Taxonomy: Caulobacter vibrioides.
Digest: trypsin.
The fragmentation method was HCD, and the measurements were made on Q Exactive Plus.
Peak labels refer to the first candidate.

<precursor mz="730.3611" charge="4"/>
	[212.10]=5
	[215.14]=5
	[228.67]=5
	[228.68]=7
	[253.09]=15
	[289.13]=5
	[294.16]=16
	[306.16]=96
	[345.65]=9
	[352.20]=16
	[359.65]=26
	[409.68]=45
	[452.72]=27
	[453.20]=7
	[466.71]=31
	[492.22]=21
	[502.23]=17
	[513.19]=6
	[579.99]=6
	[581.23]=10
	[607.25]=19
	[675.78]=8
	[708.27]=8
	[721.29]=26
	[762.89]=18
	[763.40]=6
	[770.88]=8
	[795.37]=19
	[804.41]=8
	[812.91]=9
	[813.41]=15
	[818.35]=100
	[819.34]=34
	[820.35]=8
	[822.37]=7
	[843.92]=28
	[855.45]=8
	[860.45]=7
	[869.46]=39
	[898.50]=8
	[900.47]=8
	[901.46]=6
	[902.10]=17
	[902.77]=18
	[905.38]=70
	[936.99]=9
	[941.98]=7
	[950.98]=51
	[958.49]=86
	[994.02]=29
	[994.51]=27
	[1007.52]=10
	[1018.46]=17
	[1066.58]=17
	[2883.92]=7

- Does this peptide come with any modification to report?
  No modifications to list.

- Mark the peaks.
  306.16 is y2, 492.22 is y4, 607.25 is y5, 721.29 is y6, 818.35 is y7, 409.68 is y7++, 905.38 is y8, 453.20 is y8++, 1018.46 is y9, 958.49 is y17++, 994.02 is y18++, 902.10 is y24+++, 215.14 is b2, 352.20 is b3, 795.37 is b7, 466.71 is b8++, 502.23 is b9++, 812.91 is b15++, 869.46 is b16++, 950.98 is b17++, 1007.52 is b18++, 289.13 is y2-NH3, 804.41 is b15-NH3++, 860.45 is b16-H2O++, 941.98 is b17-H2O++, 212.10 is PN internal, 253.09 is HD internal, 513.19 is PNDAD internal, 813.41 is b15++ iso1

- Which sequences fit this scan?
  TLHDVNDHAPARPLSLYISPNDADMR
Probability correct: 0.99

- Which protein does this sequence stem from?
  MA superfamily peptidase (CCNA_01122, A0A0H3C6I6), residues 69 to 94.

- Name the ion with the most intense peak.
  Assignment for m/z 818.35: y7, i.e. the last 7 residues (PNDADMR), charge 1+.